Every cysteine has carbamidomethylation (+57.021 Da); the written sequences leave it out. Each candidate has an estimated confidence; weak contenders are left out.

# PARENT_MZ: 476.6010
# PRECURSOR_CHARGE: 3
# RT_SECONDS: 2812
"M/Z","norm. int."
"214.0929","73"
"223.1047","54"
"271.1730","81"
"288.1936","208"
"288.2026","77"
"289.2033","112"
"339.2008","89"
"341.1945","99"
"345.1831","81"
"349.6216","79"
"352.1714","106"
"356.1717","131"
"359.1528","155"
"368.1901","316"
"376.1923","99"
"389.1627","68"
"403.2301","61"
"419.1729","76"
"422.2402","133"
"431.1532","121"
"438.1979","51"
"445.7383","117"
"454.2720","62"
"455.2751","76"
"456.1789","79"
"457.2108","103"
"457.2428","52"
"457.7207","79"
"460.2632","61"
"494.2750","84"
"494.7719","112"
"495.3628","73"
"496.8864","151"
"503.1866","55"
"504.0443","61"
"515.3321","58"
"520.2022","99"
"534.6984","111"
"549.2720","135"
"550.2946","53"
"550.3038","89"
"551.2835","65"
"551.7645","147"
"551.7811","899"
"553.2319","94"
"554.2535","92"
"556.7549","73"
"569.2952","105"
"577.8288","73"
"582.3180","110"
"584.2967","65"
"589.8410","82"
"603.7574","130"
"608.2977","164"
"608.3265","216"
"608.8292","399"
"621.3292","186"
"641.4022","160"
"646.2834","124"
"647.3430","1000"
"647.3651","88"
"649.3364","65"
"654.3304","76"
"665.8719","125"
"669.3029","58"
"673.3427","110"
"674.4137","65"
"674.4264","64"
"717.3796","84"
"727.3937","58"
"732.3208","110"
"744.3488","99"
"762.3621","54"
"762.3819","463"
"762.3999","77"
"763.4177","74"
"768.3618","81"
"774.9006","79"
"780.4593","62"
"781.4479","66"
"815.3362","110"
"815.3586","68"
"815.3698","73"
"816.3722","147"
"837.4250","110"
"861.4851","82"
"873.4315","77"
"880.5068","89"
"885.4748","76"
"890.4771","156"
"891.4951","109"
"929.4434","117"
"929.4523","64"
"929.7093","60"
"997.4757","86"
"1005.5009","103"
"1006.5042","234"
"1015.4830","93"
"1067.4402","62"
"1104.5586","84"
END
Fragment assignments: 271.1730 [y2-NH3], 288.2026 [y2], 368.1901 [y9³⁺], 403.2301 [y3], 445.7383 [y7²⁺], 550.2946 [y4], 551.7811 [y9²⁺], 608.3265 [y10²⁺], 647.3430 [y5], 762.3819 [y6], 781.4479 [b7], 861.4851 [b8-NH3], 873.4315 [y7-NH3], 890.4771 [y7], 1005.5009 [y8]
Peptide: VILPDKDPFDIR
How sure: 0.99
Chemical formula: C66H106N16O19
Calculated mass: 1426.7820 Da
Mass error: -0.6 ppm
Share of listed intensity explained: 31%
Cleavages seen: 9 of 11
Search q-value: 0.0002
Source protein: FUZ/MON1/HPS1 first Longin domain-containing protein (NEF87_003028, A0ABY6HTR3)
Organism: Candidatus Lokiarchaeum

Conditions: The biological material was derived from Candidatus Lokiarchaeum ossiferum. Cleaved with trypsin. Data acquired on timsTOF HT.